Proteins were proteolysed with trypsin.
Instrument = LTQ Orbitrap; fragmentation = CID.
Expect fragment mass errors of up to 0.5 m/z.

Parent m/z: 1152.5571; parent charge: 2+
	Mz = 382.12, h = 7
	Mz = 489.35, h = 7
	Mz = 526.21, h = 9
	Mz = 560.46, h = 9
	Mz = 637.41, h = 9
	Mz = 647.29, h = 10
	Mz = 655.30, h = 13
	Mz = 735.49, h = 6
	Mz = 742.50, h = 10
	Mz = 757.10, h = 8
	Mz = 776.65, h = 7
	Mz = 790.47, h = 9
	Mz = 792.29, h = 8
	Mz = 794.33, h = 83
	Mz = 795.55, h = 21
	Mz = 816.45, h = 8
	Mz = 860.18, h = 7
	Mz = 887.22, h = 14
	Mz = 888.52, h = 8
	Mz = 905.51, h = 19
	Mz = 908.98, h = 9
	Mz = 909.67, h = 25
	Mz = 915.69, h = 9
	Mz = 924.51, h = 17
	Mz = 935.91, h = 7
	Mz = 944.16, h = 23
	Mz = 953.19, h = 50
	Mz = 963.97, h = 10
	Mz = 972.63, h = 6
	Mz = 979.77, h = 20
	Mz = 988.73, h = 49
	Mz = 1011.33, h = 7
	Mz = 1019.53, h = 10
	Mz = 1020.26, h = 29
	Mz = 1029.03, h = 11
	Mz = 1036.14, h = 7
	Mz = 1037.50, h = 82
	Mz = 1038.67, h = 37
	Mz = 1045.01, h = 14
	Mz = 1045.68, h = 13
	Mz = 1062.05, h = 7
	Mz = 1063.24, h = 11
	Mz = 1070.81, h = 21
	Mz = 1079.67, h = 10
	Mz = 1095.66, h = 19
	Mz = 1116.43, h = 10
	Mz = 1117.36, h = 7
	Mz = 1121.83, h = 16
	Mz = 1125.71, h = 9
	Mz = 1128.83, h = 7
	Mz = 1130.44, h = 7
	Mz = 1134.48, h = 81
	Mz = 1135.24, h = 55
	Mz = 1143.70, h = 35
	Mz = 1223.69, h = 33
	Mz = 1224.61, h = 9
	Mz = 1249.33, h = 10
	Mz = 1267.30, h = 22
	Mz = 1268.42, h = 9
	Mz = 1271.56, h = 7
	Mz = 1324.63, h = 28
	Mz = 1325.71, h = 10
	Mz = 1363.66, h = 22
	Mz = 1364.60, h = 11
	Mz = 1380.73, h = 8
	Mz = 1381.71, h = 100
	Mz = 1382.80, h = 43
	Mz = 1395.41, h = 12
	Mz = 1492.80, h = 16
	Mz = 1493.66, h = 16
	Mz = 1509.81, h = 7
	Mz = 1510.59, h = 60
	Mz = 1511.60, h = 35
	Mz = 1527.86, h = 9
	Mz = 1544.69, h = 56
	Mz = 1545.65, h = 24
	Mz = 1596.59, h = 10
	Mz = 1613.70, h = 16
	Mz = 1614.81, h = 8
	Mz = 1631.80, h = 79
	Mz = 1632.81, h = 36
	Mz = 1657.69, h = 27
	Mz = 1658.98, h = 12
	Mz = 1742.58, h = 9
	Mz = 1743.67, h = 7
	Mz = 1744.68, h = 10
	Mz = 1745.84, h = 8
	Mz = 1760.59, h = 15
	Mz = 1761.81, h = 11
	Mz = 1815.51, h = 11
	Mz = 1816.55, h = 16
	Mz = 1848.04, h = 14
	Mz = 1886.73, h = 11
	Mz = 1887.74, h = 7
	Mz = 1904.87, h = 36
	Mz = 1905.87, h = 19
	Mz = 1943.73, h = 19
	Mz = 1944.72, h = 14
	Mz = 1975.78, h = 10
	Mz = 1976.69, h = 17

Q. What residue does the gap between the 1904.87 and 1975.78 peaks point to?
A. With a residue mass of 71.04, alanine (A) matches the gap of 70.91.

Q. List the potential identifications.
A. GGTIAGSESYGTADKDFSAQLTK
Certainty: very high

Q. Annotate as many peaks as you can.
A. 1381.71 (y13) | 794.33 (y7) | 1037.50 (y9) | 1134.48 (b13-H2O) | 1631.80 (y15) | 1510.59 (b16) | 1544.69 (y14) | 953.19 (y18++) | 988.73 (y19++) | 1382.80 (y13 isotope) | 1038.67 (y9 isotope) | 1904.87 (y18) | 1632.81 (y15 isotope) | 1511.60 (b16 isotope) | 1143.70 (prec-H2O++) | 1223.69 (y11) | 1324.63 (y12) | 1657.69 (b17) | 1545.65 (y14 isotope) | 1363.66 (y13-H2O) | 1905.87 (y18 isotope) | 1943.73 (b20) | 1095.66 (y21++) | 924.51 (y17++) | 1613.70 (y15-H2O) | 1944.72 (b20 isotope) | 1045.01 (y20++) | 655.30 (b8-H2O) | 1029.03 (b21++) | 1975.78 (y19) | 647.29 (y6) | 1019.53 (y9-H2O) | 1744.68 (b18) | 1325.71 (y12 isotope) | 1079.67 (b22++) | 1224.61 (y11 isotope) | 526.21 (b7-H2O) | 816.45 (y15++) | 1745.84 (b18 isotope) | 382.12 (b5-H2O) | 489.35 (y4) | 1036.14 (y20-H2O++) | 972.63 (b20++)